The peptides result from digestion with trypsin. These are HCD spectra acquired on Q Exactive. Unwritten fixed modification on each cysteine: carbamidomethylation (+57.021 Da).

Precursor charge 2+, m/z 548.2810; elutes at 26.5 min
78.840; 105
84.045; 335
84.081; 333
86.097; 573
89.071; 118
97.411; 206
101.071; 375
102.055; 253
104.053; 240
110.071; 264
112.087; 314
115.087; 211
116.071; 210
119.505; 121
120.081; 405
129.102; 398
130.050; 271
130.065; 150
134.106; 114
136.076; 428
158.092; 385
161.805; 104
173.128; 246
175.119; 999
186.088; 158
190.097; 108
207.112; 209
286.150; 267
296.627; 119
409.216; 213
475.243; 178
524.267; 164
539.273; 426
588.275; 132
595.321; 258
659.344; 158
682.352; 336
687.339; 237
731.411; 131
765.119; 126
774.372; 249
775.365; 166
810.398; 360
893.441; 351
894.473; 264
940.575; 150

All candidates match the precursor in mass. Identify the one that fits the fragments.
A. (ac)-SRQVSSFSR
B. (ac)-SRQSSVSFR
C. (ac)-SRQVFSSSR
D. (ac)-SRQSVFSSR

B
Matched b and y ions per candidate: 7 for A, 9 for B, 5 for C and 6 for D.

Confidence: firm, 99%
Annotated peaks:
84.045: Imm-Q-NH3
101.071: Imm-Q
102.055: a1
112.087: Imm-R-NH3
120.081: Imm-F
130.050: b1
158.092: y1-NH3
175.119: y1
286.150: b2
409.216: y3
475.243: y8-NH3^2
539.273: precursor-H2O^2
588.275: b5
595.321: y5
659.344: a6
682.352: y6
687.339: b6
774.372: b7